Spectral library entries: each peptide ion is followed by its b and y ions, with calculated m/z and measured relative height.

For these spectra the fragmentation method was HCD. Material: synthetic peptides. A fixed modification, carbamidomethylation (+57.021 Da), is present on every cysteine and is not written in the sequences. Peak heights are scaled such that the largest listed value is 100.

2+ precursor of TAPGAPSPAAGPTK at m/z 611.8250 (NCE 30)
147.113,2 y1
173.092,4 b2
270.145,1 b3
321.184,1 y7++
327.166,2 b4
345.213,2 y3
398.203,4 b5
402.235,3 y4
413.227,7 y9++
448.745,4 y10++
473.272,2 y5
477.256,1 y11++
525.783,100 y12++
544.309,1 y6
561.301,2 y13++
641.362,7 y7
728.394,3 y8
825.446,47 y9
896.484,4 y10
953.505,10 y11
1050.558,7 y12

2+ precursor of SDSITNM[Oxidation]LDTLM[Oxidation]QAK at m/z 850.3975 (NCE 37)
147.113,21 y1
203.066,90 b2
218.150,25 y2
290.098,100 b3
346.208,28 y3
493.244,52 y4
504.230,8 b5
606.328,17 y5
707.376,27 y6
765.308,7 b7
822.403,39 y7
935.487,30 y8

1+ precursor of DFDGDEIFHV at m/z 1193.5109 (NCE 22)
255.145,73 y2
402.214,90 y3
792.305,35 b7
816.389,61 y7
939.373,33 b8
1076.432,100 b9
1078.484,30 y9

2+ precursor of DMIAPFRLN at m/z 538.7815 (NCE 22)
133.061,2 y1
246.145,1 y2
247.075,51 b2
323.687,20 y5++
359.206,7 y6++
360.159,61 b3
402.246,1 y3
415.748,11 y7++
431.196,34 b4
472.755,1 b8++
481.268,1 y8++
528.249,1 b5
549.314,2 y4
646.367,100 y5
675.317,1 b6
717.404,67 y6
830.488,18 y7
944.502,2 b8

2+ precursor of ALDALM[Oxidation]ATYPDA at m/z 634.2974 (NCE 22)
185.128,11 b2
302.135,100 y3
465.198,11 y4
803.397,11 b8
966.460,24 b9

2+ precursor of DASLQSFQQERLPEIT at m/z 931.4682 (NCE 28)
120.066,2 y1
187.071,11 b2
233.150,17 y2
274.103,52 b3
362.192,2 y3
387.187,22 b4
459.245,100 y4
515.246,18 b5
572.329,17 y5
602.278,13 b6
645.807,14 b11++
702.349,11 b12++
728.430,35 y6
749.346,6 b7
750.876,5 b13++
794.920,2 y13++
815.397,21 b14++
857.473,25 y7
871.939,9 b15++
877.405,4 b8
985.531,27 y8
1005.464,4 b9
1113.590,29 y9
1134.506,4 b10
1260.658,18 y10
1290.607,16 b11
1347.690,26 y11
1403.691,19 b12
1475.749,2 y12

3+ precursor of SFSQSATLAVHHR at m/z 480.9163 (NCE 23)
175.119,4 y1
225.122,2 y3++
235.108,19 b2
310.175,1 y5++
312.178,3 y2
322.140,3 b3
417.241,1 y7++
449.237,4 y3
452.759,5 y8++
496.275,17 y9++
548.305,2 y4
560.305,9 y10++
603.821,100 y11++
619.342,3 y5
677.355,3 y12++
904.511,1 y8